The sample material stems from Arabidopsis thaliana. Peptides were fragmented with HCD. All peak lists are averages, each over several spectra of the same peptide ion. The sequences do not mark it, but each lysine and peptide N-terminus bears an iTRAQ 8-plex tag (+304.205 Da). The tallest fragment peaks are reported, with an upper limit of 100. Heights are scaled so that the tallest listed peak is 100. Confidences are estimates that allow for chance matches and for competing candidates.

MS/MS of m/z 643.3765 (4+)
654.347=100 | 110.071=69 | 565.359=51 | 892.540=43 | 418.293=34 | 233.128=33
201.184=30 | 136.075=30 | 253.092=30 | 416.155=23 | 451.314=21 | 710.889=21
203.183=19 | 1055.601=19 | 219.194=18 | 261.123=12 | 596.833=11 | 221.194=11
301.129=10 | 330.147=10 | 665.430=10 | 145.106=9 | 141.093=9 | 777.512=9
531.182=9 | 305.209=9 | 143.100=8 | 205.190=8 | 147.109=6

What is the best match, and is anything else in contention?
LFVLDYHDLLLPYVNK (high, 99%)

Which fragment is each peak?
| m/z | ion |
|---|---|
| 110.071 | imm. H |
| 136.075 | imm. Y |
| 233.128 | internal PY-CO |
| 253.092 | internal HD |
| 261.123 | internal PY |
| 301.129 | internal YH |
| 305.209 | intact tag |
| 416.155 | internal DYH |
| 418.293 | b1 |
| 451.314 | y1 |
| 531.182 | internal DYHD |
| 565.359 | b2 |
| 596.833 | b7++ |
| 654.347 | b8++ |
| 710.889 | b9++ |
| 777.512 | b4 |
| 892.540 | b5 |
| 1055.601 | b6 |

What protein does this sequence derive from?
Lipoxygenase 2, chloroplastic (LOX2, P38418), residues 461 to 476.

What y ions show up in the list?
y1.

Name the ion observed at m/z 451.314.
At m/z 451.314: y1, corresponding to the last residue (K), charge 1+.

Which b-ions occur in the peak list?
b1, b2, b4, b5, b6, b7, b8 and b9.